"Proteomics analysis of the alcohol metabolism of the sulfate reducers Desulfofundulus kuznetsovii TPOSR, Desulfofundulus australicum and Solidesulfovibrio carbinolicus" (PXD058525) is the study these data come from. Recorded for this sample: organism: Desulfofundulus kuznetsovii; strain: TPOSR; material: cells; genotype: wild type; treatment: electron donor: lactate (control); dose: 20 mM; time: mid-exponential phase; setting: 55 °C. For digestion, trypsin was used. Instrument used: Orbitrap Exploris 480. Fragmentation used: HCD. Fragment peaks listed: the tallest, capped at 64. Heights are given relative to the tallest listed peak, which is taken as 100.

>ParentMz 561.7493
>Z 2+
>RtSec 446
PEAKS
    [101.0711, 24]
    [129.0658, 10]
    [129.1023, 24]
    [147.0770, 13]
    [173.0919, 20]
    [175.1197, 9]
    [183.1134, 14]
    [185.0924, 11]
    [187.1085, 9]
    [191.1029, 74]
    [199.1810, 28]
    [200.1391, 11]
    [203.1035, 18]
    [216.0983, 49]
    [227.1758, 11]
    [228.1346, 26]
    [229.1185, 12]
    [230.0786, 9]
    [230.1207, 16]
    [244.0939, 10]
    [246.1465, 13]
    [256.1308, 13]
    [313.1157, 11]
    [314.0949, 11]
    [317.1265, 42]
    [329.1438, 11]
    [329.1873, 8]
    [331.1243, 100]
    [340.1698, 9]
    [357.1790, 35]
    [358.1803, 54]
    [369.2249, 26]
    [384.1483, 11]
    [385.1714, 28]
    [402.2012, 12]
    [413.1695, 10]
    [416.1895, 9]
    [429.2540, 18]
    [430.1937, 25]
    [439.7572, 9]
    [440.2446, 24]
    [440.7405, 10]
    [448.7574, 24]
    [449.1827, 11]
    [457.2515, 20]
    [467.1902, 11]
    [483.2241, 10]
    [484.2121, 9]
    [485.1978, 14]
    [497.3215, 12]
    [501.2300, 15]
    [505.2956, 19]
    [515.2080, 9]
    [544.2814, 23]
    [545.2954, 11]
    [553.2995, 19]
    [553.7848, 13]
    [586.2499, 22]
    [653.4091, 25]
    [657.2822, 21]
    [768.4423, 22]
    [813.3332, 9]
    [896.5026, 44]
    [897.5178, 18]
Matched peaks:
  173.0919 y2-H2O
  191.1029 y2
  216.0983 b2
  228.1346 int(VAG)
  230.0786 int(GDG)
  244.0939 int(AGD)
  313.1157 b3-H2O
  314.0949 b3-NH3
  329.1438 int(NDV)
  331.1243 b3
  402.2012 a4
  413.1695 b4-NH3
  430.1937 b4
  483.2241 b5-H2O
  501.2300 b5
  813.3332 b9-H2O
Suggested sequence: TNDVAGDGTTTA
Assignment confidence: 0.85
Other possibilities: anything else 0.15
Formula: C43H71N13O22
Calculated monoisotopic mass: 1121.4837 Da
Precursor mass error: +0.3 ppm
Bond coverage: 5 of 11
Residues whose order the peaks leave open: T1-N2, G6-T10, T11-A12